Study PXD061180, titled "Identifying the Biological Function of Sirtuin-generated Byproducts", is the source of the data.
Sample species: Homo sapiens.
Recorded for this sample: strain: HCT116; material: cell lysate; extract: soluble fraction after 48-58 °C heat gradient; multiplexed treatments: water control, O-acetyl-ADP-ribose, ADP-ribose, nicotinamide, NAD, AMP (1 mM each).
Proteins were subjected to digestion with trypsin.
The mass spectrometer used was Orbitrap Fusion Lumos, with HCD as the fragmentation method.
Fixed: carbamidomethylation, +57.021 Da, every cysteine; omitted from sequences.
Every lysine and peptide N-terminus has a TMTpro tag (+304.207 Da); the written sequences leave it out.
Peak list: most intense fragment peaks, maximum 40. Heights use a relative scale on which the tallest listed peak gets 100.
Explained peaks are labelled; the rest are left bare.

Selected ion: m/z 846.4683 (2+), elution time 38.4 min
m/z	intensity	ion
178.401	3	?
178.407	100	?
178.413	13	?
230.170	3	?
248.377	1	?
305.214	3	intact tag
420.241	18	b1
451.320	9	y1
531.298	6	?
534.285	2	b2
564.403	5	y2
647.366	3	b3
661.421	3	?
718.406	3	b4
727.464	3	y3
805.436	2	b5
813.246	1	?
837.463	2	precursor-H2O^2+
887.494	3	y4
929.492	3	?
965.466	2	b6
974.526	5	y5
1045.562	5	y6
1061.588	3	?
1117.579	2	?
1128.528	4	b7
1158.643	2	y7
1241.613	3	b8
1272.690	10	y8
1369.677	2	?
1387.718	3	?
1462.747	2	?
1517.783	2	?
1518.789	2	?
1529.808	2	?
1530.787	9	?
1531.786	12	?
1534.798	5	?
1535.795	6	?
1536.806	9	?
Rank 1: N[+0.9840]NLASCYLK [high, 99%]
Mods: deamidation on N1; Monoisotopic mass: 1690.9209 Da; Precursor mass error: +0.7 ppm; Share of listed intensity explained: 31%; Bond coverage: 8 of 8; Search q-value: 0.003; Neutral mass: 1690.922 Da; Residues the ladder does not order: none